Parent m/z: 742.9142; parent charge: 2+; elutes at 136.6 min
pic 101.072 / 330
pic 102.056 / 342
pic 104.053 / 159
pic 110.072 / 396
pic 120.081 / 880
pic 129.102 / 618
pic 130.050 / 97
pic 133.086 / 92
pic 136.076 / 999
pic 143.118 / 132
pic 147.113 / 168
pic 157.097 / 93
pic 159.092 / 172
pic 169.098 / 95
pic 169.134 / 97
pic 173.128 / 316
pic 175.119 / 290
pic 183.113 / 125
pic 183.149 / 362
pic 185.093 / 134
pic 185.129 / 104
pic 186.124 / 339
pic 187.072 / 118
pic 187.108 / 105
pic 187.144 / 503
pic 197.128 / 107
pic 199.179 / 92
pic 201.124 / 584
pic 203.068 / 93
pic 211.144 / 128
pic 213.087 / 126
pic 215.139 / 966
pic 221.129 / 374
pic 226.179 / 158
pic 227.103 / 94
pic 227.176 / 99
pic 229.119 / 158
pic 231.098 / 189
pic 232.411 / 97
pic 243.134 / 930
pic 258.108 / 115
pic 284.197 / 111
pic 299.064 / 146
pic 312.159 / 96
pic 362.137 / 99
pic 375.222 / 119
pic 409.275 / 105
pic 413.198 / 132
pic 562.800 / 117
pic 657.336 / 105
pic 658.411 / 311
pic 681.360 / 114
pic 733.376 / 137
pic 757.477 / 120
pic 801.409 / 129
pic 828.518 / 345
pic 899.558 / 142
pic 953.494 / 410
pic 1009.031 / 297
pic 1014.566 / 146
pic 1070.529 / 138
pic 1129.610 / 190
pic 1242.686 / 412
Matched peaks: 102.056: immonium E, 129.102: y1-H2O, 147.113: y1, 215.139: a2, 243.134: b2, 258.108: int DAA, 284.197: int AVL, 375.222: y3, 658.411: y6, 757.477: y7, 828.518: y8, 899.558: y9, 1014.566: y10, 1129.610: y11, 1242.686: y12
Putative peptide: IELDDAAVLAVIDK
Match probability: 0.99
Mods: none
Calculated monoisotopic mass: 1483.8134 Da
Precursor mass error: +0.3 ppm
Explained intensity: 33%
Bonds covered: 9 of 13
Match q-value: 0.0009
Neutral mass: 1483.814 Da
Order not shown by the fragments: I1-E2, L9-V11, I12-D13

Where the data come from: Digest: trypsin. Fragmentation by HCD; spectra measured on Q Exactive HF.